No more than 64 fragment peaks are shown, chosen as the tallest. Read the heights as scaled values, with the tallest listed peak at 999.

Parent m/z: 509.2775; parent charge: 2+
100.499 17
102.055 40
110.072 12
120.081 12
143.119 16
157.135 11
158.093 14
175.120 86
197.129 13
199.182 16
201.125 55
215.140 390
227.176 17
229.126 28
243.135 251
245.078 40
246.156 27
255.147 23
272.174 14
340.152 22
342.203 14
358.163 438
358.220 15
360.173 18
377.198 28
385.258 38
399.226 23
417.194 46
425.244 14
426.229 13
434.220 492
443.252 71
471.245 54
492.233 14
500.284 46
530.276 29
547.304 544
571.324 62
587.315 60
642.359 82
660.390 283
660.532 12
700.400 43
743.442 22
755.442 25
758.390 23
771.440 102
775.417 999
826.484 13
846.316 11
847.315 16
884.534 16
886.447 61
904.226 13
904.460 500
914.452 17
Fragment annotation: 175.120 = y1 +R, 246.156 = y2 +A, 377.198 = y3 +M, 434.220 = y4 +G, 547.304 = y5 +L, 660.390 = y6 +I, 775.417 = y7 +D, 904.460 = y8 +E, 243.135 = b2 +IE, 358.163 = b3 +D, 471.245 = b4 +I, 158.093 = y1-NH3, 360.173 = y3-NH3, 417.194 = y4-NH3, 530.276 = y5-NH3, 758.390 = y7-NH3, 886.447 = y8-H2O, 340.152 = b3-H2O, 215.140 = a2, 443.252 = a4, 199.182 = internal-IL-CO, 227.176 = internal-IL, 245.078 = internal-ED, 342.203 = internal-DIL, 399.226 = internal-DILG, 102.055 = immonium E
Peptide: IEDILGMAR
Assignment confidence: 99%
Mods: none
Elemental formula: C43H76N12O14S
Calculated monoisotopic mass: 1016.5325 Da
Precursor error: +7.8 ppm
Share of listed intensity explained: 84%
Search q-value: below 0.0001
From protein: Malate synthase G (glcB, Q72E78)
Position in protein: 417-425
Species: Nitratidesulfovibrio vulgaris
Observed mass: 1016.540 Da
Residues whose order the peaks leave open: none

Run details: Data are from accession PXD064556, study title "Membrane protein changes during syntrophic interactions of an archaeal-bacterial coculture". Species listed for the study: Nitratidesulfovibrio vulgaris str. Hildenborough and Methanococcus maripaludis S2. Conditions of this sample: material: whole cells; medium: CCMA medium, anaerobic, 37 °C; time: stationary phase. Cleavage enzyme: trypsin. Instrument used: Orbitrap Exploris 480. Fragmentation used: HCD.